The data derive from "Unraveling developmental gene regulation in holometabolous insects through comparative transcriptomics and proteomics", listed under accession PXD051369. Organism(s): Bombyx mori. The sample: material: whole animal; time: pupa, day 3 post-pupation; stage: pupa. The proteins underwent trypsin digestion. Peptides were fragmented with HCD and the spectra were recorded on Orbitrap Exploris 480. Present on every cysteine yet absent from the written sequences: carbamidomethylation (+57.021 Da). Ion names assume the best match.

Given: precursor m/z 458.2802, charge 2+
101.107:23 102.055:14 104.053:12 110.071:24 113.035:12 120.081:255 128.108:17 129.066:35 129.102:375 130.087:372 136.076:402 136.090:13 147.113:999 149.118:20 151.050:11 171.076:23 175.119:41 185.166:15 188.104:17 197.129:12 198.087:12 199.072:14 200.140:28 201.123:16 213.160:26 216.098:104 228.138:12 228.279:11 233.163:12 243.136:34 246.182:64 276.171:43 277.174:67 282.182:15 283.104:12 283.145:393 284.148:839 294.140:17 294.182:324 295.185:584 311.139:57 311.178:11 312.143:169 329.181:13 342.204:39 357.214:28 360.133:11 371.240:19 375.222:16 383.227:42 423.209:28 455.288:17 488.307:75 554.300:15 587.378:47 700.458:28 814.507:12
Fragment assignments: 101.107 = K immonium, 102.055 = E immonium, 129.102 = y1-H2O, 130.087 = y1-NH3, 147.113 = y1, 188.104 = a2, 198.087 = b2-H2O, 199.072 = b2-NH3, 216.098 = b2, 246.182 = y2, 329.181 = b3, 342.204 = internal VLE, 357.214 = y3-H2O, 375.222 = y3, 455.288 = internal LVLE, 488.307 = y4, 587.378 = y5, 700.458 = y6, 814.507 = y7
Putative peptide: TNLVLEVK
Certainty: high
Modified residues: none | Formula: C41H74N10O13 | Intensity explained: 38% | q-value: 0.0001 | Precursor neutral mass: 914.546 Da